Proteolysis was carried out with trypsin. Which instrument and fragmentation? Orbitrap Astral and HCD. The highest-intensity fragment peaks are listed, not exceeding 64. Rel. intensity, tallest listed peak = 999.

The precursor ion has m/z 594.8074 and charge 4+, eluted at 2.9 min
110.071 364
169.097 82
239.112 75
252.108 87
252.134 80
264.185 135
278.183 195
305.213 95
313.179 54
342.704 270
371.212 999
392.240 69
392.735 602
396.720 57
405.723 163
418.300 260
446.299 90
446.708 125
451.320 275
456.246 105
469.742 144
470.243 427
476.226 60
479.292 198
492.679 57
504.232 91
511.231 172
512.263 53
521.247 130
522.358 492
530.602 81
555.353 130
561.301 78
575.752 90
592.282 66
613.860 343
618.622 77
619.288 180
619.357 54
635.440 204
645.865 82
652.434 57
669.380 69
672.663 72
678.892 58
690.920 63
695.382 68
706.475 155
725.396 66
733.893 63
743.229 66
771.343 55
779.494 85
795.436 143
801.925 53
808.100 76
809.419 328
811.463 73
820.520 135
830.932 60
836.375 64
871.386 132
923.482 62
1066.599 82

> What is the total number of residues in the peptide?
Its length is 16 residues.

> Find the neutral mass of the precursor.
It comes to 2375.200 Da, via (m/z − 1.00728) × 4.

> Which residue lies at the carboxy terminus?
K, lysine.

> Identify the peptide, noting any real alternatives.
(tmtpro)-IHEGC(triox)EEPATHNALAK(tmtpro) (prob. 90%)

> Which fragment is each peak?
110.071 imm. H; 169.097 internal-PA; 239.112 internal-TH; 252.108 internal-HN; 278.183 b2^2; 305.213 intact tag; 342.704 b3^2; 371.212 b4^2; 418.300 b1; 446.708 b5^2; 451.320 y1; 479.292 y6^2; 511.231 b6^2; 521.247 internal-PATHN; 522.358 y2; 555.353 b2; 575.752 b7^2; 592.282 internal-PATHNA; 613.860 y9^2; 635.440 y3; 669.380 y10-18^2; 706.475 y4; 733.893 y11-18^2; 820.520 y5; 871.386 b13^2

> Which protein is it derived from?
Clathrin heavy chain 1 (CLTC, Q00610), residues 866 to 881.

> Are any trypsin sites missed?
No, none.

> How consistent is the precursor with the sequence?
The theoretical m/z is 594.8082, which gives an error of -1.3 ppm.